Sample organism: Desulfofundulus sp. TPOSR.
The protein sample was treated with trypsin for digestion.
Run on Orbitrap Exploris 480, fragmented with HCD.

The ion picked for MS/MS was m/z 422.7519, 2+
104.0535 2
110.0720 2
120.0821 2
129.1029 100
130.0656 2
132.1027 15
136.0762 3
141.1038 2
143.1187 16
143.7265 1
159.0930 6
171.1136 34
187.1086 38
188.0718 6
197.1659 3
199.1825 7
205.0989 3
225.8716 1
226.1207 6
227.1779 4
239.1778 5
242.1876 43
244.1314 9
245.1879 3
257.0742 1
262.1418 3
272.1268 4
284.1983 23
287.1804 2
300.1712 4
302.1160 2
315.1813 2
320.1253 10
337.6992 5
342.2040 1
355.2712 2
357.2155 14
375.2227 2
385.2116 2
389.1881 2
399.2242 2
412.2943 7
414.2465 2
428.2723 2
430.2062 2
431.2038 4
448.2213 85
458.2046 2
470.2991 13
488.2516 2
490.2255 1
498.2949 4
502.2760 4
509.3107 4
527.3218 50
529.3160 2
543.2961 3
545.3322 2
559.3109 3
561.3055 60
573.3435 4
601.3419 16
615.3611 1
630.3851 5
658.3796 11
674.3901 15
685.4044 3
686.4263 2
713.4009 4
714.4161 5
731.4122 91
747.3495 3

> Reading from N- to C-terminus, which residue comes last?
Tryptophan (W).

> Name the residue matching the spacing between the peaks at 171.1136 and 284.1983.
Observed difference: 113.0847. Matching residue: leucine or isoleucine (L/I). Residue mass: 113.0841.

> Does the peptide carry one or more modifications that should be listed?
No modification to report.

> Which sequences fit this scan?
IGIIKDW
Confidence in the match: 0.99
Alternative assignments: none close

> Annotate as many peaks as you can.
- a(2), 143.1187
- imm W, 159.0930
- b(2), 171.1136
- II-CO internal, 199.1825
- y(1), 205.0989
- II internal, 227.1779
- IK internal, 242.1876
- KD internal, 244.1314
- b(3), 284.1983
- y(2)-H2O, 302.1160
- y(2), 320.1253
- y(5)++, 337.6992
- IIK internal, 355.2712
- IKD internal, 357.2155
- GIIK internal, 412.2943
- y(3)-H2O, 430.2062
- y(3), 448.2213
- IIKD internal, 470.2991
- y(4)-H2O, 543.2961
- y(4), 561.3055
- y(5), 674.3901
- y(6)-H2O, 713.4009
- y(6), 731.4122

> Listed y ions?
y1, y2, y3, y4, y5 and y6.

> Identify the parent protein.
Small ribosomal subunit protein uS3 (rpsC, A0A6N7ILR6, Desulfofundulus thermobenzoicus), residues 12 to 18; it is shared, with other genes numbering 1.

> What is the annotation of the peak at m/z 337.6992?
m/z 337.6992 = y(5)++; the last 5 residues (IIKDW), charge 2+.